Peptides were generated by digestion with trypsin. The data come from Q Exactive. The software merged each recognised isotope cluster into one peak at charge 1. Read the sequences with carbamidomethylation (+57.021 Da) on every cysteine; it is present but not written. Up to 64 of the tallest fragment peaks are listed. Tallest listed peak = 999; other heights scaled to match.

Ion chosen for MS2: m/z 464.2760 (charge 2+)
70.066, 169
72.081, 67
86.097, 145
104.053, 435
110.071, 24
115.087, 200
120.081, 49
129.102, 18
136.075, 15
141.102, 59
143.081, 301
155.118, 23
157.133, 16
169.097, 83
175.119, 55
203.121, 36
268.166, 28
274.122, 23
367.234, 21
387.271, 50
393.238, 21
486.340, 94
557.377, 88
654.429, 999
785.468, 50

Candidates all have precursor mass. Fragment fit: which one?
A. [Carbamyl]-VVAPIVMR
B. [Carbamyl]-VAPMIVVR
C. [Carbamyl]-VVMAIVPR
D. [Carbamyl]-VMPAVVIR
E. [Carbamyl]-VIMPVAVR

Final answer: D, [Carbamyl]-VMPAVVIR. Matched b and y ion counts: 4 for A, 5 for B, 4 for C, 9 for D and 4 for E.

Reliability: probable
Fragment ions:
175.119 → y1 +R
387.271 → y3 +VI
486.340 → y4 +V
557.377 → y5 +A
654.429 → y6 +P
785.468 → y7 +M
393.238 → y7^2
143.081 → b1 +[Carbamyl]-V
274.122 → b2 +M
115.087 → a1
141.102 → int PA-CO
169.097 → int PA
268.166 → int PAV
367.234 → int PAVV
70.066 → Imm-P
72.081 → Imm-V
86.097 → Imm-L/I
104.053 → Imm-M